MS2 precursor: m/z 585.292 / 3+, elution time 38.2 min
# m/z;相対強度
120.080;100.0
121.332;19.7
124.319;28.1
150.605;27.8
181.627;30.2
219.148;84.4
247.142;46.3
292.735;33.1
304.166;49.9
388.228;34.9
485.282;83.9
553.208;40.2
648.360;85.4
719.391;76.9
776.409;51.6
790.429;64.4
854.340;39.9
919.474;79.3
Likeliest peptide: VFGASQGSTEAATLEASK
Certainty: 90%
Theoretical neutral mass: 1752.8530 Da | Explained intensity: 60% | Bond coverage: 6 of 17 | Observed mass: 1752.854 Da | Stretches of unproven order: V1-F2, A4-T9, T13-K18
Explained peaks:
648.360	y6
719.391	y7
790.429	y8
919.474	y9
247.142	b2
304.166	b3
219.148	a2
120.080	immonium F

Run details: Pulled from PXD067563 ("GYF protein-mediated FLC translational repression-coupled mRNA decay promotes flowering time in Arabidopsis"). The biological material was derived from Arabidopsis thaliana. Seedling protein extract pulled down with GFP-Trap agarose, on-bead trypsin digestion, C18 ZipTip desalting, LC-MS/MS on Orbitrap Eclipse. Recorded for this sample: material: seedlings; time: 1 week old; genotype: wild type; treatment: GFP-Trap pull-down; extract: GFP-Trap immunoprecipitate, on-bead digest. The proteins had been digested by trypsin. Instrument and fragmentation method: Orbitrap Eclipse, HCD.